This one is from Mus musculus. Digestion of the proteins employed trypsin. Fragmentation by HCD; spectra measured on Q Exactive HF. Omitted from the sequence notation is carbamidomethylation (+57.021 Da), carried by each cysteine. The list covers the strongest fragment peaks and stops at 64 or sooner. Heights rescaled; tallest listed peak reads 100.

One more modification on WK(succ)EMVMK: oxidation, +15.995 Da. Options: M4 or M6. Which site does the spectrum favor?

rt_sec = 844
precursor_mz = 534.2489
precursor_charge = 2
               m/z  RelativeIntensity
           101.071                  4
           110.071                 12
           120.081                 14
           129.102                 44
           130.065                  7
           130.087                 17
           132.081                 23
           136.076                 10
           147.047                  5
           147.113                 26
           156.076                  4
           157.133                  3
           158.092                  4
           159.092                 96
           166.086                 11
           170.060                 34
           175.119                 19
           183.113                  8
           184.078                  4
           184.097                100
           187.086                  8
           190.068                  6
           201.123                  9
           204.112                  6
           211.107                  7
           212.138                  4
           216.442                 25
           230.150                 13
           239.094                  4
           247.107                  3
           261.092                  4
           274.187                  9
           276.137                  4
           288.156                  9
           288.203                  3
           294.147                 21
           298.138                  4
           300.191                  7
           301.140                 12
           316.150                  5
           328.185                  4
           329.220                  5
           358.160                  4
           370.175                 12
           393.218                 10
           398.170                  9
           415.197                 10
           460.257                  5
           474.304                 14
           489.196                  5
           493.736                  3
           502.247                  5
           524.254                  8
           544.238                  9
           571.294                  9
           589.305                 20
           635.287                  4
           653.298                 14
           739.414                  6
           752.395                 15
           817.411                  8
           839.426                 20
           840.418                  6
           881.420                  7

site: M6 | peptide: WK(succ)EMVM(ox)K. The observation of y2 at 294.147 and y3 at 393.218 is consistent with M6 and inconsistent with M4.

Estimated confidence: 99%
Fragment matches: 129.102 -> y1-H2O; 130.087 -> y1-NH3; 147.113 -> y1; 159.092 -> imm W; 230.150 -> y2-CH4SO; 276.137 -> y2-H2O; 294.147 -> y2; 329.220 -> y3-CH4SO; 393.218 -> y3; 398.170 -> b2-NH3; 415.197 -> b2; 460.257 -> y4-CH4SO; 502.247 -> p-CH4SO²⁺; 524.254 -> y4; 544.238 -> b3; 635.287 -> y5-H2O; 653.298 -> y5; 817.411 -> y6-CH4SO; 881.420 -> y6